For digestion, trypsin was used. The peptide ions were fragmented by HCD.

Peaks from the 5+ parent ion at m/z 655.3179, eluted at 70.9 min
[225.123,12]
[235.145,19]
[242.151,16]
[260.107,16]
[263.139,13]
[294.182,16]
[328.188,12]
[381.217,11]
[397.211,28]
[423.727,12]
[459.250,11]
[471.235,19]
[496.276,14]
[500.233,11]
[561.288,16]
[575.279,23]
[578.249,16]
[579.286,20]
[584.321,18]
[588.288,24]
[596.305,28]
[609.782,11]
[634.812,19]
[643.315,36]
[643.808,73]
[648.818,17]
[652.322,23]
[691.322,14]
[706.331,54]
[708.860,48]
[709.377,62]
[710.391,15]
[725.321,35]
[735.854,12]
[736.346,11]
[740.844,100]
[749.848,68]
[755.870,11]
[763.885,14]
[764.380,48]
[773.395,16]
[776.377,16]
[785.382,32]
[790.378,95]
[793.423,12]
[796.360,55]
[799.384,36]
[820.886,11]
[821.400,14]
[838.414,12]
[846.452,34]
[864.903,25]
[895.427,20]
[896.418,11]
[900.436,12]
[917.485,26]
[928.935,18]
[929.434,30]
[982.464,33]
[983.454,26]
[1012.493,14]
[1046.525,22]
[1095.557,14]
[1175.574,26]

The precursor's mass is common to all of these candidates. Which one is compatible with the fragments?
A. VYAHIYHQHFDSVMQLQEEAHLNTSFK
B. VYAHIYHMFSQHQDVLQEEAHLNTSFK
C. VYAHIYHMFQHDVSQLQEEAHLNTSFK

(A)
Matched fragment ions of the b and y series: 25 for A, 18 for B and 19 for C.

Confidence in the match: very high, 99%
Matched peaks:
mz,ion
235.145,a2
242.151,internal QL
260.107,internal MQ
263.139,b2
294.182,y2
381.217,y3
423.727,y7^2
459.250,y8^2
471.235,b4
500.233,b12^3
575.279,b9^2
579.286,y5-17
584.321,b5
588.288,y10^2
596.305,y5
643.315,y11-18^2
643.808,y11-17^2
648.818,b10^2
652.322,y11^2
706.331,b11^2
708.860,y12^2
740.844,b12-18^2
749.848,b12^2
763.885,y13-18^2
764.380,y13-17^2
790.378,b13-18^2
799.384,b13^2
838.414,y14^2
846.452,y7
864.903,b14^2
917.485,y8
928.935,b15^2
929.434,b15^2 isotope
1012.493,b8
1046.525,y9
1175.574,y10
Likely interfering peptide: DVLSVAFSSDNR, charge 2, m/z 655.32; its peaks: b3 328.188, y6 725.321, y7 796.360, y8 895.427, y9 982.464